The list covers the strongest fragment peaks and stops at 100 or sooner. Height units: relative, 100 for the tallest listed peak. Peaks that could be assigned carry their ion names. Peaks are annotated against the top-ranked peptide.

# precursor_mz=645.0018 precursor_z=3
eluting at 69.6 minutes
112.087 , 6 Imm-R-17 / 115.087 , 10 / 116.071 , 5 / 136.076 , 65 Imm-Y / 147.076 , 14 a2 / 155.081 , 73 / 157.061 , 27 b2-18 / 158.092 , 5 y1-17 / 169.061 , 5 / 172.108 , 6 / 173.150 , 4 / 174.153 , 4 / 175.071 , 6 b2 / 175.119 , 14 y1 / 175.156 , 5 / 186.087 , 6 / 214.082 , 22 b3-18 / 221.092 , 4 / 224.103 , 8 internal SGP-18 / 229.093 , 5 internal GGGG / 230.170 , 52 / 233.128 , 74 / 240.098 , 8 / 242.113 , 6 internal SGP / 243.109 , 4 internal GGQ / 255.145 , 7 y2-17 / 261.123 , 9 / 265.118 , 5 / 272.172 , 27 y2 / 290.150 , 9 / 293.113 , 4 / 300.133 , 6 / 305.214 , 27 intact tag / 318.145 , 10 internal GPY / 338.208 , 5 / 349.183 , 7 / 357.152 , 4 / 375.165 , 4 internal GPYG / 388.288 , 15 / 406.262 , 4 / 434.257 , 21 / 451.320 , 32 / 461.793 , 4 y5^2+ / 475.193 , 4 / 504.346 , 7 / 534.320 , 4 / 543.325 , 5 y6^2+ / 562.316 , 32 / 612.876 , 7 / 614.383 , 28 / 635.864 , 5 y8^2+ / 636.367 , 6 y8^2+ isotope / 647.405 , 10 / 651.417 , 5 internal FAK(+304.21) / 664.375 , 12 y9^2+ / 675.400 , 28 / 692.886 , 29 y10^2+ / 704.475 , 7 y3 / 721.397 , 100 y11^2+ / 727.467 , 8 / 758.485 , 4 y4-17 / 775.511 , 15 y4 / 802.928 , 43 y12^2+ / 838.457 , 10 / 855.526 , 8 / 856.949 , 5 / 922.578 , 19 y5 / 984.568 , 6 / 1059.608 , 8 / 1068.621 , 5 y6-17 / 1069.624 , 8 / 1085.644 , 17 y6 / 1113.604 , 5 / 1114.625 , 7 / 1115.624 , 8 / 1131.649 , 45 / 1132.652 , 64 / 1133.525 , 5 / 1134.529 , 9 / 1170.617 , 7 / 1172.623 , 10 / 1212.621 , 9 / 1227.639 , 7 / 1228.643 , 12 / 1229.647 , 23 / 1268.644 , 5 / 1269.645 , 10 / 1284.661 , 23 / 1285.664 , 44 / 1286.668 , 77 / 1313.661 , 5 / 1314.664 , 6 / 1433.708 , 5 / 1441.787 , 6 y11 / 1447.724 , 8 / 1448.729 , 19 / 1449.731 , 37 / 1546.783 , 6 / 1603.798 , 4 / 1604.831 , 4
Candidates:
1. SSGPYGGGGQYFAK(+304.21)PR, 0.99
Mass error: +1.1 ppm
Explained intensity: 35%
Bond coverage: 12 of 15
Neutral mass: 1931.984 Da
Residues the ladder does not order: G3-P4, G9-Q10

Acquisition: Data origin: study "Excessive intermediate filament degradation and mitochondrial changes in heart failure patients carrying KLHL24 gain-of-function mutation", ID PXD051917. Material from Homo sapiens was analysed. Digestion was done with trypsin. Measured on Orbitrap Exploris 480 (HCD).